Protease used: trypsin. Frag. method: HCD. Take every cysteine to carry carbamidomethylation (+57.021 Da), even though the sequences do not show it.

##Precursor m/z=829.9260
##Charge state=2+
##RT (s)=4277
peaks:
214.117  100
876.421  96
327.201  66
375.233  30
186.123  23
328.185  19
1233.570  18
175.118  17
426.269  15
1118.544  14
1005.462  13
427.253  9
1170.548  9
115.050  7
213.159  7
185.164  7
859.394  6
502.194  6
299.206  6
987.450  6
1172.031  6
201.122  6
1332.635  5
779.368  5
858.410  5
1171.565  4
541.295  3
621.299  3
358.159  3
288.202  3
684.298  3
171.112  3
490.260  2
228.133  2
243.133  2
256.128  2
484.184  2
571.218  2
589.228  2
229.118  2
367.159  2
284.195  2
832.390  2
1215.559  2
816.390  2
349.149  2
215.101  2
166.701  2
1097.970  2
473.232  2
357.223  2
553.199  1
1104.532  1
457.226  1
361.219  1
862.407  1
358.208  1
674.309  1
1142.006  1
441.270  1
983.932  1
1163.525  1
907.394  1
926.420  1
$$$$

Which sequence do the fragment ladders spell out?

Charge 2+ and m/z 829.9260 put the neutral mass of the precursor at 1657.837 Da.

The y series is read from the C-terminus and starts from water plus a proton (19.018):
y1 175.118: +156.100 = R
y2 288.202: +113.084 = L/I
y3 375.233: +87.031 = S
y4 490.260: +115.027 = D
y5 621.299: +131.039 = M
y7 779.368: +158.069 = a gap (could be A + S, or G + T, in either order)
y8 876.421: +97.053 = P
y9 1005.462: +129.041 = E
y10 1118.544: +113.082 = L/I
y11 1233.570: +115.026 = D
y12 1332.635: +99.065 = V
Whole peptide (MH+) minus the last y ion: 326.21 = a gap of unknown composition

Series: b; read from: N-terminus; start: a proton (1.007):
b? 115.050: +114.043 = perhaps N, or G + G
b? 214.117: +99.067 = V
b? 327.201: +113.084 = L/I
b? 426.269: +99.068 = V
b? 541.295: +115.026 = D

What the steps support is [114.043 Da]VLVDLEP[158.069 Da]MDSLR; they leave the rest open. Any L could be I.

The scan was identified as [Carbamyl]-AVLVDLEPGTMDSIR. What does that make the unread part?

114.043 Da is [Carbamyl]-A, whose residues add up to 114.043.
158.069 Da is GT, whose residues add up to 158.069.
Calculated mass 1657.835 Da; observed 1657.837 Da.

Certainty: 99%
Fragment assignments:
ion	m/z
b2	214.117
y8	876.421
b3	327.201
y3	375.233
a2	186.123
internal LVD	328.185
y11	1233.570
y1	175.118
b4	426.269
y10	1118.544
y9	1005.462
internal VLVD	427.253
b1	115.050
internal VL	213.159
internal VL-CO	185.164
y8-NH3	859.394
internal PGTMD	502.194
a3	299.206
y9-H2O	987.450
internal SI	201.122
y12	1332.635
y7	779.368
y8-H2O	858.410
b5	541.295
y5	621.299
internal DLE	358.159
y2	288.202
y4	490.260
internal LE	243.133
internal PGT	256.128
internal PGTMDS	589.228
internal DL	229.118
y11-H2O	1215.559
internal VD	215.101
y4-NH3	473.232
y3-H2O	357.223
internal VDLE	457.226
y3-NH3	358.208
internal LVDL	441.270